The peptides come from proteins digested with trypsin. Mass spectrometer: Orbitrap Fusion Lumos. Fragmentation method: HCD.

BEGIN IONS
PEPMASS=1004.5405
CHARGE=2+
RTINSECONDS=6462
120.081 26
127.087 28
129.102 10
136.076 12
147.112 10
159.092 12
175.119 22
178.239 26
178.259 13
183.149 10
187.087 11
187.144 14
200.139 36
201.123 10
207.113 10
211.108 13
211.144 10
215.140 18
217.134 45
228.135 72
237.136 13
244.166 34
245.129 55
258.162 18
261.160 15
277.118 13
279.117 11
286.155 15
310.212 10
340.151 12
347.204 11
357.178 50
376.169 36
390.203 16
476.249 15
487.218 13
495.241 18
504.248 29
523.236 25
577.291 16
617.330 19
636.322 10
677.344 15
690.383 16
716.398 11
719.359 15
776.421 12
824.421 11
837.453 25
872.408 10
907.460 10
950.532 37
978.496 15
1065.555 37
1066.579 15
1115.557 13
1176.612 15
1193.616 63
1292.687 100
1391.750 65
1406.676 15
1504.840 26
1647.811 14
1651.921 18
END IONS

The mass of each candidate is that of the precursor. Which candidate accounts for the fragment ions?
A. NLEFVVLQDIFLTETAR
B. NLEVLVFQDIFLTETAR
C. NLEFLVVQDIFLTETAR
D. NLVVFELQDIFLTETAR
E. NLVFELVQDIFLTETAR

C. Matched ions (b and y): 14 for A, 12 for B, 18 for C, 10 for D and 12 for E.

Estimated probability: 0.99
Fragment annotation:
y1 175.119
y3 347.204
y4 476.249
y5 577.291
y6 690.383
y7 837.453
y8 950.532
y9 1065.555
y10 1193.616
y11 1292.687
y12 1391.750
y13 1504.840
y14 1651.921
b2 228.135
b3 357.178
b4 504.248
b5 617.330
b6 716.398
b2-NH3 211.108
b3-NH3 340.151
b4-NH3 487.218
a2 200.139
int(LT-CO) 187.144
int(LT) 215.140
int(FL) 261.160
int(EF) 277.118
int(LEF) 390.203
imm. F 120.081